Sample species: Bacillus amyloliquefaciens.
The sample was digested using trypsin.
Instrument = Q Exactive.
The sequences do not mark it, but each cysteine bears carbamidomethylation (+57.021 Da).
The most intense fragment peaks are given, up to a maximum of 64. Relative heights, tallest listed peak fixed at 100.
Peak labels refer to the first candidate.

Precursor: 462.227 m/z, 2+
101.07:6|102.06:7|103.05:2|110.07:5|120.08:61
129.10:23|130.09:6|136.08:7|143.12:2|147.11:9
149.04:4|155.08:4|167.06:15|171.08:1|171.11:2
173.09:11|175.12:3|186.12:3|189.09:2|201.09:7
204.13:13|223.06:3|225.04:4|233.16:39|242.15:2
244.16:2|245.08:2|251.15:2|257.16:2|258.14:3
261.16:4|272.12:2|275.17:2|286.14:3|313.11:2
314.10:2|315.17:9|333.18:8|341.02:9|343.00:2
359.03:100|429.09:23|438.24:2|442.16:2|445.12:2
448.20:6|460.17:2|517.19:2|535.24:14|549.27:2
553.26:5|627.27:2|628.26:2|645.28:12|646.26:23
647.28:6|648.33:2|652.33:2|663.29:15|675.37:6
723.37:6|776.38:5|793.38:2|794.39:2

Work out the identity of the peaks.
y1 +K (147.11), y2 +G (204.13), y3 +E (333.18), y4 +D (448.20), y5 +S (535.24), y6 +Q (663.29), y7 +I (776.38), b2 +FI (261.16), y1-H2O (129.10), y1-NH3 (130.09), y2-H2O (186.12), y3-H2O (315.17), y6-H2O (645.28), y6-NH3 (646.26), a2 (233.16), internal IQ (242.15), internal DE (245.08), internal QSDE (460.17), imm. Q (101.07), imm. E (102.06), imm. F (120.08)

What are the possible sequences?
{"FIQSDEGK": "99%"}

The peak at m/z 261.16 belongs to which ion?
Identity of m/z 261.16: b2 - the first 2 residues (FI), charge 1+.

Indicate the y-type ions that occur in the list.
y1, y2, y3, y4, y5, y6 and y7.